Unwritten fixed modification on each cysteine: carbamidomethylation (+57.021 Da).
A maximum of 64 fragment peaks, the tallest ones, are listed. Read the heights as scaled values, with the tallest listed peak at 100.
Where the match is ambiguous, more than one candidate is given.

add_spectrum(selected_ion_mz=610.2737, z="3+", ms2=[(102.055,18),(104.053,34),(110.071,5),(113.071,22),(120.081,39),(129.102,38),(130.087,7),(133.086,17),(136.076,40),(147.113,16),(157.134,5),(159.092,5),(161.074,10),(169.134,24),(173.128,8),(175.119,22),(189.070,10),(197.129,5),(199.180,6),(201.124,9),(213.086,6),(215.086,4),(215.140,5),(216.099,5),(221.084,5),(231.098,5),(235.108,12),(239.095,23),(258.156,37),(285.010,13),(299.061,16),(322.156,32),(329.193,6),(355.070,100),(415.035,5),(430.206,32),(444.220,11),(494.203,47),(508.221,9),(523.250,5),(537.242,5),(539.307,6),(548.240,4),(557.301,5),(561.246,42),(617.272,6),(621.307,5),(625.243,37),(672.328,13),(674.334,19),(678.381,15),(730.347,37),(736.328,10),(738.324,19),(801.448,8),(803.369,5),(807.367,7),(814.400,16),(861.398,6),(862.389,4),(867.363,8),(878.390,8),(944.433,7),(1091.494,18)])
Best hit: KQNMDLMTELMGDM[Oxidation]R
ID confidence: secure
Runners-up: nothing close
Mods: oxidation on M14 | Chemical formula: C72H125N21O26S4 | Calculated monoisotopic mass: 1827.7987 Da | From protein: Microtubule-associated protein (Tb11.01.3805, Q382Y3) | Precursor neutral mass: 1827.799 Da | Order not shown by the fragments: K1-D5, G12-D13
Peak annotations:
  175.119 y1
  322.156 y2
  494.203 y4
  625.243 y5
  738.324 y6
  867.363 y7
  617.272 b5
  730.347 b6
  861.398 b7
  1091.494 b9
  258.156 y2-CH4SO
  430.206 y4-CH4SO
  239.095 y4-NH3++
  561.246 y5-CH4SO
  674.334 y6-CH4SO
  803.369 y7-CH4SO
  120.081 b2-H2O++
  944.433 b8-H2O
  537.242 b9-H2O++
  102.055 imm E
  104.053 imm M

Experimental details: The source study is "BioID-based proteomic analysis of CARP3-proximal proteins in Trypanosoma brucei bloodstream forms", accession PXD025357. The biological material was derived from Trypanosoma brucei. The sample: material: cells; time: bloodstream form. The digest was prepared with trypsin. Instrument of acquisition: Q Exactive. Peaks come from MaxQuant's processed lists, in which most multiply charged fragments are given as 1+.